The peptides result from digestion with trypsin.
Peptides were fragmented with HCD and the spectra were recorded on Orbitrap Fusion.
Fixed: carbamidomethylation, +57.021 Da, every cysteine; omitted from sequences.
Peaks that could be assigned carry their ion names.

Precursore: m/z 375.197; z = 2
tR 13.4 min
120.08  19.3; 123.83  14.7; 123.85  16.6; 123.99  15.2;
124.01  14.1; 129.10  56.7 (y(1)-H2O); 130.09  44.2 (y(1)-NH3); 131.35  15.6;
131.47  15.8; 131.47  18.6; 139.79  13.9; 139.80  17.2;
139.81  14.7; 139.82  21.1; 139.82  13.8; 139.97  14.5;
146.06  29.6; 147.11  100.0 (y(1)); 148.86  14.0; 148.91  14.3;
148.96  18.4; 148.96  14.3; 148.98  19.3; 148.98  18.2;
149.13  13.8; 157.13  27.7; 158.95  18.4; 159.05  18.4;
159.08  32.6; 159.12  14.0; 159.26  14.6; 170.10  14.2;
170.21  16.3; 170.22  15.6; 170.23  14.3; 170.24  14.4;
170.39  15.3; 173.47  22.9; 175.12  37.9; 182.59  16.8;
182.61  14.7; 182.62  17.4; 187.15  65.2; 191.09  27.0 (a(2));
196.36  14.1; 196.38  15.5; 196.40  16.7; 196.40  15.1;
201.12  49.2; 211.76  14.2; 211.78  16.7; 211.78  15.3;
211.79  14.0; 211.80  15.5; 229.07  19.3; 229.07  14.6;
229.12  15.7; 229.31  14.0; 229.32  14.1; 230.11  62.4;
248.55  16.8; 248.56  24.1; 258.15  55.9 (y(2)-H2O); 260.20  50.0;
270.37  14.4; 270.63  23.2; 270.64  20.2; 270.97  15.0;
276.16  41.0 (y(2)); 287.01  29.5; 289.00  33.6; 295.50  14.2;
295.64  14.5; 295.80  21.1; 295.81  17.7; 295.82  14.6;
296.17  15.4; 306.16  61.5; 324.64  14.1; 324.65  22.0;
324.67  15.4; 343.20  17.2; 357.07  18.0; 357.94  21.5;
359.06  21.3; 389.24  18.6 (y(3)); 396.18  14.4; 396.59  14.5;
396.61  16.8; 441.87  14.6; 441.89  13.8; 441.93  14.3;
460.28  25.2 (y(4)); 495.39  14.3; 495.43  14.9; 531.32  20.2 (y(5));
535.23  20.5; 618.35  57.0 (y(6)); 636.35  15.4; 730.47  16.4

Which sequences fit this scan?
{"MSAALEK": 0.99}

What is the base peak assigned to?
That peak, m/z 147.11, is y(1): the last residue (K), charge 1+.

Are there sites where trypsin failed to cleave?
Missed cleavages: none.

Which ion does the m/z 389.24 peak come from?
m/z 389.24: y(3), the last 3 residues (LEK), charge 1+.

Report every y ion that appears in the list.
y1, y2, y3, y4, y5 and y6.